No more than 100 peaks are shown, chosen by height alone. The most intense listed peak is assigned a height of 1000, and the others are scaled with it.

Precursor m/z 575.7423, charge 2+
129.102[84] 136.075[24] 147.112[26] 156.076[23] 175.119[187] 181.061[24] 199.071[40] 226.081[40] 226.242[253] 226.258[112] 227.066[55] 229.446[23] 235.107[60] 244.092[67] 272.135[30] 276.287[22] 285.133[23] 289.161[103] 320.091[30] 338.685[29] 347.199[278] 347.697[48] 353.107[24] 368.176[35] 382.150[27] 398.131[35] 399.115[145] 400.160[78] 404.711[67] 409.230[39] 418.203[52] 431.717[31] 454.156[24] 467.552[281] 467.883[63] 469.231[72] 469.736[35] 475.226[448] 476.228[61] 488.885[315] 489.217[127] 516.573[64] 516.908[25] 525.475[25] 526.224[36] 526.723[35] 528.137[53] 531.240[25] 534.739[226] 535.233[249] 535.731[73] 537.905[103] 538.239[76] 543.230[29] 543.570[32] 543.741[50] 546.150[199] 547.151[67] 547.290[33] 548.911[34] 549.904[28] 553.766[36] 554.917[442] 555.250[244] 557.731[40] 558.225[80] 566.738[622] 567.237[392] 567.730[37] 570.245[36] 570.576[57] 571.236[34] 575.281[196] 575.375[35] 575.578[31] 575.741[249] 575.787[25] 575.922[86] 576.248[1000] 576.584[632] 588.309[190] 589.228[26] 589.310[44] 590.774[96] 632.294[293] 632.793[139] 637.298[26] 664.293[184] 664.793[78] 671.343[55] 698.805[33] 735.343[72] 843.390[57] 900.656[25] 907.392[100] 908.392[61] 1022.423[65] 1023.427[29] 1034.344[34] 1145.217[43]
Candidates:
  QDGDM[+15.9949]LGENR, probability 0.99
PTMs: oxidation on M5; Precursor error: -1.7 ppm; Explained intensity: 32%; Observed mass: 1149.470 Da; Residues whose order the peaks leave open: G3-D4
Fragment ions: prec-H2O++ at 566.738, y4 at 475.226, prec-H2O++ iso1 at 567.237, prec++ at 575.741, b5-NH3 at 546.150, y5 at 588.309, y1 at 175.119, b4-NH3 at 399.115, y2 at 289.161, y8 at 907.392, y6 at 735.343, b5-NH3 iso1 at 547.151, b2 at 244.092, y9 at 1022.423, y4 iso1 at 476.228, y8 iso1 at 908.392, y8-CH4SO at 843.390, b2-NH3 at 227.066, y6-CH4SO at 671.343, y3 at 418.203, prec-CH4SO++ at 543.741, y5 iso1 at 589.310, b2-H2O at 226.081, y6++ at 368.176, b4-H2O at 398.131, int. GDM[+15.9949] at 320.091, y2-NH3 at 272.135, y9 iso1 at 1023.427

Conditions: The sample was sourced from Arabidopsis thaliana. The sample: strain: Col-0; genotype: wild type; material: root; treatment: abscisic acid (ABA); dose: 50 µM; time: 0 min; extract: phosphopeptide enrichment (HAMMOC). Proteolytic enzyme: trypsin. The spectra come from Q Exactive, and fragmentation was by HCD.